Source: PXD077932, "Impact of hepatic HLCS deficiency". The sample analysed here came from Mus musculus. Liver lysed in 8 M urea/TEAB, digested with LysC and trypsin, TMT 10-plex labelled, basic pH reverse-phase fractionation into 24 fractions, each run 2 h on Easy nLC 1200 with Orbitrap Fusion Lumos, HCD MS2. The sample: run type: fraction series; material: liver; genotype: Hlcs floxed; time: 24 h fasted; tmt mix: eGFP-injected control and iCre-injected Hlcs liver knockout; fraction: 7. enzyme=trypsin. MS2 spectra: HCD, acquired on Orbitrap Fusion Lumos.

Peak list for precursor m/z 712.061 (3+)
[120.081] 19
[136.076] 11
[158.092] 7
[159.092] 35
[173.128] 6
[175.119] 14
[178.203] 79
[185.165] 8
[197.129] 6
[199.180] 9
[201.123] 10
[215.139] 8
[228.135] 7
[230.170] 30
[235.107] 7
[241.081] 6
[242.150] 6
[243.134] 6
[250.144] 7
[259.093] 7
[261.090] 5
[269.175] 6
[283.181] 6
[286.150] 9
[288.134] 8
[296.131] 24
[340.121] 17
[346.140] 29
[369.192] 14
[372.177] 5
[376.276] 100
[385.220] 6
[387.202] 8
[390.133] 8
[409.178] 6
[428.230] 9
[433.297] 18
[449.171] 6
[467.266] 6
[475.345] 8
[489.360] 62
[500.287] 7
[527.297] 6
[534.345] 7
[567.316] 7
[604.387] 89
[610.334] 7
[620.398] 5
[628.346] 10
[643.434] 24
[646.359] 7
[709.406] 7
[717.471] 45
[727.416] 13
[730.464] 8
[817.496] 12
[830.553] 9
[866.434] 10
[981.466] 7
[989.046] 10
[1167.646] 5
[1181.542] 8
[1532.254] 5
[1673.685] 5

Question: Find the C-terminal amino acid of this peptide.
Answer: K (lysine).

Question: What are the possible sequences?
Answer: VTWIQVSTMEELLDLK(+229.16)
Confidence: 99%

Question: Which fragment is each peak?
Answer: 376.276 y1; 604.387 y3; 489.360 y2; 717.471 y4; 159.092 immonium W; 230.170 whole tag; 369.192 b3-18; 727.416 b6; 628.346 b5; 201.123 b2; 830.553 y5; 428.230 internal-WIQ; 288.134 internal-TW; 215.139 internal-EL-28; 390.133 internal-MEE; 387.202 b3; 228.135 internal-QV; 259.093 internal-EE; 709.406 b6-18; 500.287 b4; 173.128 a2; 449.171 internal-STME; 243.134 internal-EL; 527.297 internal-WIQV; 241.081 internal-EE-18; 242.150 internal-IQ; 372.177 internal-EEL; 261.090 internal-ME

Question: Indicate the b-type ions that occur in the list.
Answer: b2, b3, b4, b5 and b6.

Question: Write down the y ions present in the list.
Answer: y1, y2, y3, y4 and y5.